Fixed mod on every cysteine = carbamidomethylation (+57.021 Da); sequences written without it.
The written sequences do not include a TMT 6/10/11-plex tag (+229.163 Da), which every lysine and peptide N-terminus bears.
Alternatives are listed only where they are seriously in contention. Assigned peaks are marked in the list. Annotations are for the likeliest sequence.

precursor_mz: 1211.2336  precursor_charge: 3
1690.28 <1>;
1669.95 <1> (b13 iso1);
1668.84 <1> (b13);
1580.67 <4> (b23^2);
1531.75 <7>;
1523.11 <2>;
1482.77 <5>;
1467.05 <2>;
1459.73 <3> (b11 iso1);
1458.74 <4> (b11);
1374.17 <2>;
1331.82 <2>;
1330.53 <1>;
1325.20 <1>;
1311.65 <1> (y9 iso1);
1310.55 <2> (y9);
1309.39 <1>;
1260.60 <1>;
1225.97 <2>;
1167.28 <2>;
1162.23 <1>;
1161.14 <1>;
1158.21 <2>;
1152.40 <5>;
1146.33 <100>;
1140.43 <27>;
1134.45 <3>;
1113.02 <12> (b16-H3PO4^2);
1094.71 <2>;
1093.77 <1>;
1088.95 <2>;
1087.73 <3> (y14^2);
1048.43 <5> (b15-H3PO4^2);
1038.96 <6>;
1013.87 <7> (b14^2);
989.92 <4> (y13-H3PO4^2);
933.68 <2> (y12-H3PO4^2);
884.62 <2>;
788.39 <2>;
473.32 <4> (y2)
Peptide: TENSLANENQQPIKS[Phospho]EPES[Phospho]EGEEPK
Certainty: 0.99
Modified residues: phosphorylation on S15 and phosphorylation on S19
Formula: C138[13C]12H244N35[15N]3O61P2
Calculated mass: 3630.6948 Da
Share of listed intensity explained: 23%
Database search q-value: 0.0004
Source protein: Lysine-specific demethylase 2B (KDM2B, Q8NHM5)
Residues: 961-985
Taxon: Homo sapiens
Stretches of unproven order: T1-Q11, P12-I13, S15-E16, P17-E23, P24-K25

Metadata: Sample origin: Homo sapiens. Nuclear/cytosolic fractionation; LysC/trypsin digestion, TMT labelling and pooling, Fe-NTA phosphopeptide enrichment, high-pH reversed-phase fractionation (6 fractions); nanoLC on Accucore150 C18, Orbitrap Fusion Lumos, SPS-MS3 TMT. Sample details: strain: HEK293T; material: cells; extract: phosphopeptide enrichment (Fe-NTA); fraction: 3. The digestion used trypsin. Spectra were recorded on Orbitrap Fusion Lumos using CID fragmentation. Fragment masses are of low resolution, good to about 0.5 m/z.